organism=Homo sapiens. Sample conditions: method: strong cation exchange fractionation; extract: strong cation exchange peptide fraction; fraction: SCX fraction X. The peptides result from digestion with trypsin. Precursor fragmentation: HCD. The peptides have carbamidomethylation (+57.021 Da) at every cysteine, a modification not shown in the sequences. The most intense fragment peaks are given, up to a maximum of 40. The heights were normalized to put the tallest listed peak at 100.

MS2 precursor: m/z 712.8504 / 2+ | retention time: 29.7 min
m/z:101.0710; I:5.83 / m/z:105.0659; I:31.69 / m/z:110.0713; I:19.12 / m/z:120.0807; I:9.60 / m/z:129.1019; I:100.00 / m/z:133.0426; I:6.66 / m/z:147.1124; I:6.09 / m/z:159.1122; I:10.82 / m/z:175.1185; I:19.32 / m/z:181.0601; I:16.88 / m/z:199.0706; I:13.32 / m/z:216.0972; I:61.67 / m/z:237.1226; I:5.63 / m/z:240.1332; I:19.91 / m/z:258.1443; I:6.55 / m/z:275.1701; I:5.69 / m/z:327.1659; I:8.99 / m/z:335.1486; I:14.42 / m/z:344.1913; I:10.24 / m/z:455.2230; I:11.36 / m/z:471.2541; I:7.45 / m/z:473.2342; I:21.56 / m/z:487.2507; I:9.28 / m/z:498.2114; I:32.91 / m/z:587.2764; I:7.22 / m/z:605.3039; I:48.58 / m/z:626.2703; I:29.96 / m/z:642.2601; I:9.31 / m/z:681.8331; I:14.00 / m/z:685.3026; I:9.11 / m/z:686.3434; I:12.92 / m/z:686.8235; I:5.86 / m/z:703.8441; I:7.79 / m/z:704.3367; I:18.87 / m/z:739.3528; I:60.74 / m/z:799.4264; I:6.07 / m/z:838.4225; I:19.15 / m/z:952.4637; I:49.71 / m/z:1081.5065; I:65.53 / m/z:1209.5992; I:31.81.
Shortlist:
- SQKENVLQYCR (0.99)
PTMs: only the fixed ones; Elemental formula: C59H97N19O20S; Explained intensity: 70%; Backbone bonds with an ion: 9 of 10; Protein match: Proliferation marker protein Ki-67 (MKI67, P46013); Species: Homo sapiens; Residues the ladder does not order: S1-Q2
Fragment assignments:
m/z:101.0710; I:5.83; ion:imm Q / m/z:105.0659; I:31.69; ion:? / m/z:110.0713; I:19.12; ion:? / m/z:120.0807; I:9.60; ion:? / m/z:129.1019; I:100.00; ion:? / m/z:133.0426; I:6.66; ion:imm C(cam) / m/z:147.1124; I:6.09; ion:? / m/z:159.1122; I:10.82; ion:? / m/z:175.1185; I:19.32; ion:y1 / m/z:181.0601; I:16.88; ion:? / m/z:199.0706; I:13.32; ion:b2-17 / m/z:216.0972; I:61.67; ion:b2 / m/z:237.1226; I:5.63; ion:? / m/z:240.1332; I:19.91; ion:internal-KE-18 / m/z:258.1443; I:6.55; ion:internal-KE / m/z:275.1701; I:5.69; ion:? / m/z:327.1659; I:8.99; ion:b3-17 / m/z:335.1486; I:14.42; ion:y2 / m/z:344.1913; I:10.24; ion:b3 / m/z:455.2230; I:11.36; ion:b4-18 / m/z:471.2541; I:7.45; ion:internal-KENV / m/z:473.2342; I:21.56; ion:b4 / m/z:487.2507; I:9.28; ion:? / m/z:498.2114; I:32.91; ion:y3 / m/z:587.2764; I:7.22; ion:b5 / m/z:605.3039; I:48.58; ion:y9^2 / m/z:626.2703; I:29.96; ion:y4 / m/z:642.2601; I:9.31; ion:? / m/z:681.8331; I:14.00; ion:? / m/z:685.3026; I:9.11; ion:? / m/z:686.3434; I:12.92; ion:b6 / m/z:686.8235; I:5.86; ion:? / m/z:703.8441; I:7.79; ion:p-18^2 / m/z:704.3367; I:18.87; ion:p-17^2 / m/z:739.3528; I:60.74; ion:y5 / m/z:799.4264; I:6.07; ion:b7 / m/z:838.4225; I:19.15; ion:y6 / m/z:952.4637; I:49.71; ion:y7 / m/z:1081.5065; I:65.53; ion:y8 / m/z:1209.5992; I:31.81; ion:y9.